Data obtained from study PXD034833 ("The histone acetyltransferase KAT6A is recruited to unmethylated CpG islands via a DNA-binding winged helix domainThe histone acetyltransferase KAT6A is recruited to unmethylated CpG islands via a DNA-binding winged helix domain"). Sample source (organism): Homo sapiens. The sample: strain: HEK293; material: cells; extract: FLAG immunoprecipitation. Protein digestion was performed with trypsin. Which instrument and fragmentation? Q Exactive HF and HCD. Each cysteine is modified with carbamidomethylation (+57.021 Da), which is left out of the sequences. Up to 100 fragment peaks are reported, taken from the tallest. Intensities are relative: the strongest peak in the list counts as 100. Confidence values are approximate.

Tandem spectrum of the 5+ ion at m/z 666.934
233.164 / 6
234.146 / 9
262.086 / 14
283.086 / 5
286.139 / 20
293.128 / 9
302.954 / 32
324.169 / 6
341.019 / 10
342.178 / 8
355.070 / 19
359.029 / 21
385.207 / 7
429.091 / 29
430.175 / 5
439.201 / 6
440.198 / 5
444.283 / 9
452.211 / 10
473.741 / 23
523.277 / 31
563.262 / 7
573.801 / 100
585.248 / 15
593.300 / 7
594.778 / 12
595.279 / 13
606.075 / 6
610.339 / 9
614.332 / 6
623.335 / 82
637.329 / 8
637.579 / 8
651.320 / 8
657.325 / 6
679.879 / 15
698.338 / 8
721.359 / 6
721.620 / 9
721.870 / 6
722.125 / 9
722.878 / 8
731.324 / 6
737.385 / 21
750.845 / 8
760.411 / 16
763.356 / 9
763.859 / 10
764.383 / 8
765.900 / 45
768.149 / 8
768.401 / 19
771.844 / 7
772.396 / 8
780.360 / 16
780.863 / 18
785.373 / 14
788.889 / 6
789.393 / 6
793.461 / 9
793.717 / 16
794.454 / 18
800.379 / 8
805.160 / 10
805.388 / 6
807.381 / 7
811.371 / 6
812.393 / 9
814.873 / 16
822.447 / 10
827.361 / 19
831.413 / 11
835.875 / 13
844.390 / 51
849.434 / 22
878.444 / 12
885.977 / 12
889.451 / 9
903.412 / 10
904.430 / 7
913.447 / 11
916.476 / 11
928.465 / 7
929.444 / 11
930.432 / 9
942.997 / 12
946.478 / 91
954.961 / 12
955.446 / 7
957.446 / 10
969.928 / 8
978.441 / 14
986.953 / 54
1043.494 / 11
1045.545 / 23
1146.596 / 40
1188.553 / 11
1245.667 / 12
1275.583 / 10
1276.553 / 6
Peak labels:
- 573.801: y(10)^2
- 946.478: y(8)
- 623.335: y(11)^2
- 986.953: b(17)^2
- 844.390: b(14)^2
- 765.900: y(14)^2
- 1146.596: y(10)
- 523.277: y(9)^2
- 473.741: y(8)^2
- 1045.545: y(9)
- 849.434: y(22)^3
- 737.385: y(13)^2
- 286.139: int IGD
- 780.863: b(13)^2 isotope
- 760.411: y(6)
- 780.360: b(13)^2
- 585.248: b(5)
- 679.879: y(12)^2
- 262.086: b(2)
- 785.373: b(7)
- 978.441: b(17)-NH3^2
- 835.875: b(14)-NH3^2
- 878.444: y(23)^3
- 1245.667: y(11)
- 929.444: b(16)^2
- 1043.494: b(18)^2
- 822.447: y(15)^2
- 234.146: y(2)
- 293.128: b(5)^2
- 444.283: y(4)
- 889.451: y(7)
- 698.338: b(6)
- 771.844: b(13)-NH3^2
- 928.465: y(8)-H2O
- 385.207: int GDIV
- 563.262: b(14)^3
- 721.359: b(7)-CH4SO
- 614.332: y(11)-H2O^2
- 324.169: int SVH
- 430.175: b(4)-H2O
ID: NM[Oxidation]SVHLSPCFRDVQIGDIVTVGECRPLSK (confidence 0.99)
Modified residues: oxidation on M2
Elemental formula: C141H232N42O45S3
Theoretical neutral mass: 3329.6319 Da
Intensity explained: 59%
Observed mass: 3329.634 Da